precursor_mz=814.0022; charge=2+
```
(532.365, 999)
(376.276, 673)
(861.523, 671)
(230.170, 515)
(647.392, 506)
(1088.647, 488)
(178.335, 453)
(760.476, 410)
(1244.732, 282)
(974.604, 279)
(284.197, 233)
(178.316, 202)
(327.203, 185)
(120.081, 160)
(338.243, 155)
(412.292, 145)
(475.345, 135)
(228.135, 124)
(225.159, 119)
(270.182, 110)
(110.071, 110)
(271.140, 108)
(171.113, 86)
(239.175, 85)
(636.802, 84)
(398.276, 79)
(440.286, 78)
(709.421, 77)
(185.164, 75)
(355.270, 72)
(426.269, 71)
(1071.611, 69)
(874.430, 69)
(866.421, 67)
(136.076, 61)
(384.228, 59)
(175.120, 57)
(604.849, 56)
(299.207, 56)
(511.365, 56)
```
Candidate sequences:
1. LGLVGVNLTLDGVK[TMT6plex]: 99%
Error: -1.3 ppm
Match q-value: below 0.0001
Measured neutral mass: 1625.990 Da
Marked peaks:
b2: 171.113
NL internal: 228.135
intact tag: 230.170
GLV internal: 270.182
GVN internal: 271.140
b3: 284.197
VNL internal: 327.203
y1: 376.276
a5: 412.292
b5: 440.286
y2: 475.345
y3: 532.365
y4: 647.392
y5: 760.476
y6: 861.523
y7: 974.604
y8-NH3: 1071.611
y8: 1088.647
y10: 1244.732

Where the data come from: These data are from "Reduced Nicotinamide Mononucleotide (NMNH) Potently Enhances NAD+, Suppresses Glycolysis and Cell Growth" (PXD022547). Species sampled: Homo sapiens. The protein sample was treated with trypsin for digestion. MS2 spectra: HCD, acquired on Orbitrap Fusion Lumos.